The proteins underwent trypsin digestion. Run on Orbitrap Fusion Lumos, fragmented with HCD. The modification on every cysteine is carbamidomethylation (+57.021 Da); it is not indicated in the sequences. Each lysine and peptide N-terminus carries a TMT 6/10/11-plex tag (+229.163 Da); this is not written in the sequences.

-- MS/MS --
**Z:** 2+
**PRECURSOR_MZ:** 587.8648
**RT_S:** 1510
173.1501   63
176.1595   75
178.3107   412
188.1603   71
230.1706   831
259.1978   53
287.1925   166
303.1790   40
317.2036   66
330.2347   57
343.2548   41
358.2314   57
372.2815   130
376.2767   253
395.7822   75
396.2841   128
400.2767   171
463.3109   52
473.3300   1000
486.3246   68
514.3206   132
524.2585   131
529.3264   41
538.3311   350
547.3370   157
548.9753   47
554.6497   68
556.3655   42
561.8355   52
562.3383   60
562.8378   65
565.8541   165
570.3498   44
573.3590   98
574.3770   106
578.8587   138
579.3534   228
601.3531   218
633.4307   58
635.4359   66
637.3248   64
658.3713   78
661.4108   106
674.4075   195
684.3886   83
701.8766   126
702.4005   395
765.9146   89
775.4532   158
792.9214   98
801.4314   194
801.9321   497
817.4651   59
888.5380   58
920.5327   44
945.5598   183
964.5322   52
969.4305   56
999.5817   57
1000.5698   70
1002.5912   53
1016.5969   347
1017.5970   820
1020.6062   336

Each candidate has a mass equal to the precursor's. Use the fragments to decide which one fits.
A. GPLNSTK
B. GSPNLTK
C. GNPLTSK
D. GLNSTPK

The peptide is GLNSTPK (D). Tally of matched b and y ions: 3 for A, 3 for B, 4 for C and 11 for D.

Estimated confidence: very strong, 99%
Marked peaks:
230.1706,tag ion
259.1978,a1
287.1925,b1
372.2815,a2
376.2767,y1
400.2767,b2
473.3300,y2
486.3246,a3
514.3206,b3
556.3655,y3-H2O
573.3590,a4
574.3770,y3
578.8587,precursor-H2O++
579.3534,precursor-NH3++
601.3531,b4
661.4108,y4
674.4075,a5
684.3886,b5-H2O
702.4005,b5
775.4532,y5
888.5380,y6